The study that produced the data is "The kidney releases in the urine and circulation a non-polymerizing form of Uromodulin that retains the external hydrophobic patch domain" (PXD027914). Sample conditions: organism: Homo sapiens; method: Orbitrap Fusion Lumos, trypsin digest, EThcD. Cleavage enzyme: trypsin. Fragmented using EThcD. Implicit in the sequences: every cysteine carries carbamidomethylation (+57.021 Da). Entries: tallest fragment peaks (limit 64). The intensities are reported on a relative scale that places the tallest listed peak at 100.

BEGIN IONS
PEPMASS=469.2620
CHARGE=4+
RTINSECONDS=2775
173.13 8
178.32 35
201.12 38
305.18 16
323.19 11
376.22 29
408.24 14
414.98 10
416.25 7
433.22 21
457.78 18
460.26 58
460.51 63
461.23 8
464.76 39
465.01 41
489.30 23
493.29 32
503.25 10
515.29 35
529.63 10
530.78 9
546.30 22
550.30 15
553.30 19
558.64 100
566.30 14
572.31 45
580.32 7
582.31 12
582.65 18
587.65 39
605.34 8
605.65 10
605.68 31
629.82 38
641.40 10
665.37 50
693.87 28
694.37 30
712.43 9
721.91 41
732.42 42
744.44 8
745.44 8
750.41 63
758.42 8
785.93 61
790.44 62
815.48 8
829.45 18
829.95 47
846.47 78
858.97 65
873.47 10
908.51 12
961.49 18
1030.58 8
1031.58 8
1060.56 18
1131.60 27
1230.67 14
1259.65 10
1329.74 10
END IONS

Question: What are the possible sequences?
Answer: LSSALKDNDVAVVLHHR (prob. 99%)

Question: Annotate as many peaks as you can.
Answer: 416.25 = y7²⁺, 580.32 = y10²⁺, 758.42 = y13²⁺, 529.63 = y14³⁺, 558.64 = y15³⁺, 587.65 = y16³⁺, 433.22 = z3, 546.30 = z4, 323.19 = z5²⁺, 744.44 = z6, 815.48 = z7, 408.24 = z7²⁺, 457.78 = z8²⁺, 515.29 = z9²⁺, 572.31 = z10²⁺, 629.82 = z11²⁺, 693.87 = z12²⁺, 750.41 = z13²⁺, 785.93 = z14²⁺, 553.30 = z15³⁺, 582.31 = z16³⁺, 201.12 = b2, 829.45 = b8, 305.18 = c3, 376.22 = c4, 489.30 = c5, 732.42 = c7, 846.47 = c8, 961.49 = c9, 1060.56 = c10, 530.78 = c10²⁺, 1131.60 = c11, 566.30 = c11²⁺, 1230.67 = c12, 1329.74 = c13, 665.37 = c13²⁺, 721.91 = c14²⁺, 790.44 = c15²⁺, 858.97 = c16²⁺, 745.44 = z6+H, 1030.58 = z9+H, 1259.65 = z11+H, 173.13 = a2, 464.76 = p-H2O⁴⁺, 465.01 = p-NH3⁴⁺, 582.65 = z16³⁺ iso1, 694.37 = z12²⁺ iso1, 1031.58 = z9+H iso1

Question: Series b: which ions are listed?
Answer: b2 and b8.

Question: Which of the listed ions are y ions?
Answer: y7, y10, y13, y14, y15 and y16.

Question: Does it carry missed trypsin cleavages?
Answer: No cut occurred after K6, so the count is 1.

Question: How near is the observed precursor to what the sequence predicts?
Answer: Calc. m/z 469.2615, error +1.0 ppm.